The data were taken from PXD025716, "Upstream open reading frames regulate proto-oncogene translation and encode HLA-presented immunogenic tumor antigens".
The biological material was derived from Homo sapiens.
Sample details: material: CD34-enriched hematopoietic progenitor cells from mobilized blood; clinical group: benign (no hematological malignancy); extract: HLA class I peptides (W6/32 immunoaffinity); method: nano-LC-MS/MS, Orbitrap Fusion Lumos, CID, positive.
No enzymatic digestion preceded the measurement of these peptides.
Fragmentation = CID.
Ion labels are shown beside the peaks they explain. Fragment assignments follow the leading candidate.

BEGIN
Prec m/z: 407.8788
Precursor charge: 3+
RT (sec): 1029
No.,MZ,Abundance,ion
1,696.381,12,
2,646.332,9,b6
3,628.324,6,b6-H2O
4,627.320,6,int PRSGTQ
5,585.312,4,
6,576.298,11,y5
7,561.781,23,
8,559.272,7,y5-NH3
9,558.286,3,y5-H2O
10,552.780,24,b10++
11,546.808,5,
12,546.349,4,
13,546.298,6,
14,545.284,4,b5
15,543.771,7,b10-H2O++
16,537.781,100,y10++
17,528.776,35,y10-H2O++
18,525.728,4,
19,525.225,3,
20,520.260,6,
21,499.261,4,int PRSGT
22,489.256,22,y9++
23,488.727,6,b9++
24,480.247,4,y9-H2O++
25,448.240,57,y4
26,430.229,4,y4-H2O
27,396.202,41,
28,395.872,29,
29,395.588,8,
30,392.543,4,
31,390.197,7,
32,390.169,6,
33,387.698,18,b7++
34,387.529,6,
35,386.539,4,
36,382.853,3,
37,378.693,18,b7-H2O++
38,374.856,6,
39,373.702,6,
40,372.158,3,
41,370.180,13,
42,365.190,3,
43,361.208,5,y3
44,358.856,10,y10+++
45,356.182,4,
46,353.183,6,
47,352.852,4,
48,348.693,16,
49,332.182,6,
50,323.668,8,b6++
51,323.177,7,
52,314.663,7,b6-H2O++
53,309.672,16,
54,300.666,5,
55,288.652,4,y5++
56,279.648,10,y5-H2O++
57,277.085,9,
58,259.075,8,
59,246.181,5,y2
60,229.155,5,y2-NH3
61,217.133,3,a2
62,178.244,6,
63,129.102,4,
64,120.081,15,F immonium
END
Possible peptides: {"FPRSGTQSDKV": 0.99}
Modified residues: none
Molecular formula: C52H84N16O18
Monoisotopic mass: 1220.6149 Da
Mass error: -0.3 ppm
Explained intensity: 58%
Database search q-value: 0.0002
Protein match: Vigilin (HDLBP, Q00341)
Organism: Homo sapiens
Residues the ladder does not order: R3-G5